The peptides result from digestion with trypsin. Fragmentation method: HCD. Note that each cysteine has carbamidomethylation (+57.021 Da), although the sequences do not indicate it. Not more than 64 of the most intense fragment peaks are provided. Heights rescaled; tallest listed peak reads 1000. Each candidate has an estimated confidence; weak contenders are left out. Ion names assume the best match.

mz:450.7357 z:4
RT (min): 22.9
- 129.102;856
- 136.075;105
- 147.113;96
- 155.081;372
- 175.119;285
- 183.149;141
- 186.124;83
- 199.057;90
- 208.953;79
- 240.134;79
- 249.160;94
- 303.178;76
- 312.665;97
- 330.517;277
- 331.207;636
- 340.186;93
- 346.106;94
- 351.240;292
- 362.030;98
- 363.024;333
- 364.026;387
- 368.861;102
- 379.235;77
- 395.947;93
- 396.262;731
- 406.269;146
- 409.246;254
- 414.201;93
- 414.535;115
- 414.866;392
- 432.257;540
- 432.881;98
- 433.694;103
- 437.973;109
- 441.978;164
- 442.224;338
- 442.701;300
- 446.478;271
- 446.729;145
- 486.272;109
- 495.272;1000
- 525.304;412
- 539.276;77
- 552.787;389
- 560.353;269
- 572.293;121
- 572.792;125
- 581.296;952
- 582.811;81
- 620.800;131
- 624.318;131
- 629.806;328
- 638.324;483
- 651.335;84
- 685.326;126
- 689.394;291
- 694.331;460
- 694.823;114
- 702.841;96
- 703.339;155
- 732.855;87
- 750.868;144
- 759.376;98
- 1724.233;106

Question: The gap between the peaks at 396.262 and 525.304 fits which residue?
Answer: A difference of 129.042 is observed; it matches glutamate (E), residue mass 129.043.

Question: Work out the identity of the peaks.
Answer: 155.081 int GP | 175.119 y1 | 186.124 b2 | 330.517 y9^3 | 331.207 y3 | 340.186 int PLE | 368.861 y10^3 | 379.235 b4-NH3 | 396.262 b4 | 409.246 y7^2 | 414.201 b12^3 | 414.535 b12^3 M+1 | 432.257 y4 | 446.478 precursor-NH3^4 | 446.729 precursor-NH3^4 M+1 | 486.272 y9-H2O^2 | 495.272 y9^2 | 525.304 b5 | 552.787 y10^2 | 560.353 y5 | 572.293 y11-H2O^2 | 572.792 y11-NH3^2 | 581.296 y11^2 | 620.800 b12^2 | 629.806 y12-NH3^2 | 638.324 y12^2 | 689.394 y6 | 694.331 y13-NH3^2 | 702.841 y13^2 | 703.339 y13^2 M+1 | 750.868 y14-NH3^2 | 759.376 y14^2

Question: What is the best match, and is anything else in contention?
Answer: KGPLENGDGDKEKTGVR - high, 99%

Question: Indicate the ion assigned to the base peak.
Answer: Peak at m/z 495.272, assigned y9^2: the last 9 residues (GDKEKTGVR), charge 2+.

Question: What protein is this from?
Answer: Polycomb group RING finger protein 2 (PCGF2, P35227), residues 148 to 164.

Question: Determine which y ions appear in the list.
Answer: y1, y3, y4, y5, y6, y7, y9, y10, y11, y12, y13 and y14.

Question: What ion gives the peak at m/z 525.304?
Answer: Ion b5 is the peak at m/z 525.304: the first 5 residues (KGPLE), charge 1+.